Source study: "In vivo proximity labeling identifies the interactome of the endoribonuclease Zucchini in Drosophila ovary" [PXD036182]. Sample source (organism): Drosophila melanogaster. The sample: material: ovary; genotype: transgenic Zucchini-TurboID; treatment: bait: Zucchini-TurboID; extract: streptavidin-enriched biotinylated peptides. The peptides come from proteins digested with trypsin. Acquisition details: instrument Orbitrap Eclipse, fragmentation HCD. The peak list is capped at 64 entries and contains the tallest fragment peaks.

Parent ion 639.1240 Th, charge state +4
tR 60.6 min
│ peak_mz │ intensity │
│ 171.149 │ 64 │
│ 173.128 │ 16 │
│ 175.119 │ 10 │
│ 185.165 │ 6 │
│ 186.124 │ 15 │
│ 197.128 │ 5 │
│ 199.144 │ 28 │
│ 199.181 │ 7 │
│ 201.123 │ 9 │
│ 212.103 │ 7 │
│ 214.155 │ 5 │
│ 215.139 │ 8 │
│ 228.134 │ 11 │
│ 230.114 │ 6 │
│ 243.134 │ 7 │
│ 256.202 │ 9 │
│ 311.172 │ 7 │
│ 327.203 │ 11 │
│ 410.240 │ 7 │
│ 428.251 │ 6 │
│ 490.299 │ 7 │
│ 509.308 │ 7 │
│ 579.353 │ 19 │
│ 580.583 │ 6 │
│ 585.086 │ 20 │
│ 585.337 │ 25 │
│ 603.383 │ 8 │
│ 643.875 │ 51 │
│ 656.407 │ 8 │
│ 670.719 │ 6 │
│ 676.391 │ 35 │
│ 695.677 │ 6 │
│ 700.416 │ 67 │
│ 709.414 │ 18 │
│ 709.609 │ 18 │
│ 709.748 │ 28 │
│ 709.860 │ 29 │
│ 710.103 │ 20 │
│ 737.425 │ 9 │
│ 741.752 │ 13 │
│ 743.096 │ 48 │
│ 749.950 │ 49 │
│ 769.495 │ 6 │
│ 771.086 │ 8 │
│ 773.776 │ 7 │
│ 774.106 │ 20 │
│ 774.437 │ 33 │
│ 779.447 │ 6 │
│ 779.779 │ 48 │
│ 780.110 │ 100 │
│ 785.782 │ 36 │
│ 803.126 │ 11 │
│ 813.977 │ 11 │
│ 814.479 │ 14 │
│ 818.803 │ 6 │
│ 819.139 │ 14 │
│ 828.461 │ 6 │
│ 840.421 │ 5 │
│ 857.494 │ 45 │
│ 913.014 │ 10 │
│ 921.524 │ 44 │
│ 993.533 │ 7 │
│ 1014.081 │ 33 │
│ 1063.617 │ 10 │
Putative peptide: VVQTVGKQSQVIEAVREVITLTR
Probability: 99%
Mods: none
Matched intensity: 63%
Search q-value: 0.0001
Neutral mass: 2552.467 Da
Residues whose order the peaks leave open: G6-K7, A14-V18, T20-T22
Annotation:
- 700.416: y12(2+)
- 171.149: a2
- 643.875: y11(2+)
- 749.950: y13(2+)
- 743.096: y20(3+)
- 857.494: y15(2+)
- 921.524: y16(2+)
- 785.782: y21(3+)
- 676.391: y18(3+)
- 1014.081: y18(2+)
- 199.144: b2
- 709.748: y19(3+) iso1
- 579.353: y10(2+)
- 709.414: y19(3+)
- 173.128: int(TV-CO)
- 186.124: y3-H2O(2+)
- 819.139: y22(3+) iso1
- 814.479: y14(2+) iso1
- 327.203: b3
- 228.134: int(VQ)
- 813.977: y14(2+)
- 913.014: y16-NH3(2+)
- 175.119: y1
- 1063.617: y19(2+)
- 201.123: int(TV)
- 215.139: int(IT)
- 603.383: y5
- 243.134: int(IE)
- 509.308: b5-H2O
- 410.240: b4-H2O
- 212.103: int(QT-H2O)
- 490.299: y4
- 230.114: int(QT)
- 428.251: b4
- 818.803: y22(3+)
- 197.128: int(IT-H2O)